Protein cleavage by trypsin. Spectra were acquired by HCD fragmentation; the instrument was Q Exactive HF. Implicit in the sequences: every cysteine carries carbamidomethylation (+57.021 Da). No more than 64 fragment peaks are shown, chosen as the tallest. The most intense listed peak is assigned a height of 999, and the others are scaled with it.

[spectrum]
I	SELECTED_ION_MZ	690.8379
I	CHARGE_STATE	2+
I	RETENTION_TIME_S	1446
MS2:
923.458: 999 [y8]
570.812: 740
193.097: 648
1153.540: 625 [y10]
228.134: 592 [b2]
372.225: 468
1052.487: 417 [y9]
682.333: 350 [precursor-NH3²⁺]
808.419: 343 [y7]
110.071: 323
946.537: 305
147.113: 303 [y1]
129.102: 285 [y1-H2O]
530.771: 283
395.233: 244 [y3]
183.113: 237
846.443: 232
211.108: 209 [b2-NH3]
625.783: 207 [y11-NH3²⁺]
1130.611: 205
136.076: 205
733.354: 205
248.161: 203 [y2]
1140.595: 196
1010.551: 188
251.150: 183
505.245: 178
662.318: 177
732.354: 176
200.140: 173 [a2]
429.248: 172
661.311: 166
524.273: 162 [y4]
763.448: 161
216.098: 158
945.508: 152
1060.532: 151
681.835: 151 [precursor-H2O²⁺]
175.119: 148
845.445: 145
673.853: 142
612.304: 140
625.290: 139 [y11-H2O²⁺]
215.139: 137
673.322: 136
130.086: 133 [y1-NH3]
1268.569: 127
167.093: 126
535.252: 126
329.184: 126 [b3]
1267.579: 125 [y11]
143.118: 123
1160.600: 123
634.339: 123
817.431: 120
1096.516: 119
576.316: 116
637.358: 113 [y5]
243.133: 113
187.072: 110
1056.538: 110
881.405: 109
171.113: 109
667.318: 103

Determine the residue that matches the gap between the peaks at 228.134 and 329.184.
The distance between the peaks is 101.050, which fits the residue mass of threonine (T), 101.048.

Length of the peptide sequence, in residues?
The peptide has 12 residues.

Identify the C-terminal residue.
K = lysine.

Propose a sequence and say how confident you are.
LNTEN(+0.98)GNLEFTK
Estimated confidence: 99%

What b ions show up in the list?
b2 and b3.

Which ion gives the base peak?
m/z 923.458 is assigned as y8, that is, the last 8 residues (NGNLEFTK), charge 1+.